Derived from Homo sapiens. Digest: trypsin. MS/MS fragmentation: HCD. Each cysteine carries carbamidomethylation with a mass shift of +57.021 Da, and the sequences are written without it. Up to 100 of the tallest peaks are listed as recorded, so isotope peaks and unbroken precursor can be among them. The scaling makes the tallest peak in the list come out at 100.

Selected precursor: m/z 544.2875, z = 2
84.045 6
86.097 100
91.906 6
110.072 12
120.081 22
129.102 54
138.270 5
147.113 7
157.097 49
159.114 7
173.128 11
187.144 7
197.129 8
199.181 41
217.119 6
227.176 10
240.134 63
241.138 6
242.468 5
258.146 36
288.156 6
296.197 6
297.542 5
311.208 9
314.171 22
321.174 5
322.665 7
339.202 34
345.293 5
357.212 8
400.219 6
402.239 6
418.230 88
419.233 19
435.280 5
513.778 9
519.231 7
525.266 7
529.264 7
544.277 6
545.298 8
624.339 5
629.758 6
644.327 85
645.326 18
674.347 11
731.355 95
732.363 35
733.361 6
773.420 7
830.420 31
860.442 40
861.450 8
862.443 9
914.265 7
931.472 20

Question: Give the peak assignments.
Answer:
147.113 → y1
321.174 → y3
418.230 → y4
644.327 → y6
322.665 → y6++
731.355 → y7
830.420 → y8
931.472 → y9
157.097 → b1
258.146 → b2
357.212 → b3
217.119 → y2-NH3
400.219 → y4-H2O
529.264 → y5-H2O
240.134 → b2-H2O
339.202 → b3-H2O
129.102 → a1
288.156 → int(TVS)
84.045 → immonium E-H2O
86.097 → immonium L/I
241.138 → b2-H2O M+1
419.233 → y4 M+1
645.326 → y6 M+1
732.363 → y7 M+1
733.361 → y7 M+2

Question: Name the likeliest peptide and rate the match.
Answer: [+43.0058]-LTVSPEPSSK (0.99)

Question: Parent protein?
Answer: Protein naked cuticle homolog 2 (NKD2, Q969F2), residues 173 to 182.

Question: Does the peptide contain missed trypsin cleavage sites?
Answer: Zero missed sites.